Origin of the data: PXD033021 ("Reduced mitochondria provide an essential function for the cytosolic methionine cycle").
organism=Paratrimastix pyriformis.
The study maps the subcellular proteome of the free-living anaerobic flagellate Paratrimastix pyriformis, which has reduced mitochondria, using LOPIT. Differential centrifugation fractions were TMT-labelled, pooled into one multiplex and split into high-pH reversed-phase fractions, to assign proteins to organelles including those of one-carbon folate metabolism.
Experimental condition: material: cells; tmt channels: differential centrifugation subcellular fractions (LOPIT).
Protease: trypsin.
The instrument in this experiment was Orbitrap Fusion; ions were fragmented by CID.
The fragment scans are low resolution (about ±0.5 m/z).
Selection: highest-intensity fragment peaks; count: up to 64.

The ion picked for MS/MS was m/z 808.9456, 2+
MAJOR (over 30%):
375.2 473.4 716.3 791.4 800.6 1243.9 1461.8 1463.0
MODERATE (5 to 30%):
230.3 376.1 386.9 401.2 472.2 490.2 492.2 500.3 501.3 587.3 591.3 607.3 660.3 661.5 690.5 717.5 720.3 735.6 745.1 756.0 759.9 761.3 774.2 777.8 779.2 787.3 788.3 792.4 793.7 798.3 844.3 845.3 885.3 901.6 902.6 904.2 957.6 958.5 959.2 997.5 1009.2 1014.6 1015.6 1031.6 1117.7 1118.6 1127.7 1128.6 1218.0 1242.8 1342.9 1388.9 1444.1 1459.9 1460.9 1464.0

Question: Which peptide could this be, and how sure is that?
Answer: (+229.16)-GNVSEQLGLDVTR
P(correct): 0.99
Alternatives: none

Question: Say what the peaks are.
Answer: 375.2 -> y3, 401.2 -> b2, 472.2 -> a3 or y4-H2O, 490.2 -> y4, 500.3 -> b3, 587.3 -> b4, 660.3 -> y6, 661.5 -> y6 isotope, 716.3 -> b5, 717.5 -> b5 isotope, 844.3 -> b6, 901.6 -> y8, 957.6 -> b7, 997.5 -> b8-NH3, 1014.6 -> b8, 1117.7 -> y10, 1127.7 -> b9, 1128.6 -> b9 isotope, 1242.8 -> b10

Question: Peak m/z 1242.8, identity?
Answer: The signal at m/z 1242.8 is annotated b10: the first 10 residues (GNVSEQLGLD), charge 1+.